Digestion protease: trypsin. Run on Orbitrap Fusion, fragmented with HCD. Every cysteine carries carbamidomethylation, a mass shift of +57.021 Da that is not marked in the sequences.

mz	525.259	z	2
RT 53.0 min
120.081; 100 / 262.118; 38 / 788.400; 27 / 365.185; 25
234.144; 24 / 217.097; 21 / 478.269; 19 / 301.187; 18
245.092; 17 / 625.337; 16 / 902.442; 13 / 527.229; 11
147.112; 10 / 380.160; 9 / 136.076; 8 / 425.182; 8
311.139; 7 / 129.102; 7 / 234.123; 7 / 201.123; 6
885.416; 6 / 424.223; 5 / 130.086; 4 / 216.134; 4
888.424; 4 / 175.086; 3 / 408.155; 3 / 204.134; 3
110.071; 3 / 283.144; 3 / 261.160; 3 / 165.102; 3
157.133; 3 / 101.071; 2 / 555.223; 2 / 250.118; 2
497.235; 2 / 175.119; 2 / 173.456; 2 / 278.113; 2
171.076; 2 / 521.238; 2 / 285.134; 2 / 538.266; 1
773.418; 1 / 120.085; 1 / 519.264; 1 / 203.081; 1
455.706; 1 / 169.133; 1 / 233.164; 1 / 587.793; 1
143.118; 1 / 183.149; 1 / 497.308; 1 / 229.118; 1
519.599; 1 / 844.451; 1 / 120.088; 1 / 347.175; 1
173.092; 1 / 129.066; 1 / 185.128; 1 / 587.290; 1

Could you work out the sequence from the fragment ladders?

The 2+ precursor ion, m/z 525.259, has neutral mass 1048.503 Da.

Stepping through the y ions from the C-terminus, beginning from water plus a proton (19.018):
y1 147.112: +128.094 = K
y2 234.144: +87.032 = S
y3 365.185: +131.041 = M
y4 478.269: +113.084 = L/I
y5 625.337: +147.068 = F
y6 788.400: +163.063 = Y
y7 902.442: +114.042 = N
Last y -> MH+ (whole peptide): 147.07 = F

b series | from N-terminus | start H+ (1.007):
b2 262.118: +261.111 = a gap consistent with F + N
b3 425.182: +163.064 = Y

Spectrum assigned to FNYFIMSK (calc. 1048.505 Da). The ladders do not distinguish L from I.

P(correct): 99%
Ion assignments: 147.112 is y1; 234.144 is y2; 365.185 is y3; 478.269 is y4; 625.337 is y5; 788.400 is y6; 902.442 is y7; 262.118 is b2; 425.182 is b3; 129.102 is y1-H2O; 130.086 is y1-NH3; 216.134 is y2-H2O; 347.175 is y3-H2O; 885.416 is y7-NH3; 245.092 is b2-NH3; 408.155 is b3-NH3; 555.223 is b4-NH3; 234.123 is a2; 233.164 is int FI-CO; 250.118 is int NY-CO; 261.160 is int FI; 278.113 is int NY; 283.144 is int YF-CO; 311.139 is int YF; 424.223 is int YFI; 538.266 is int NYFI; 120.081 is imm. F; 136.076 is imm. Y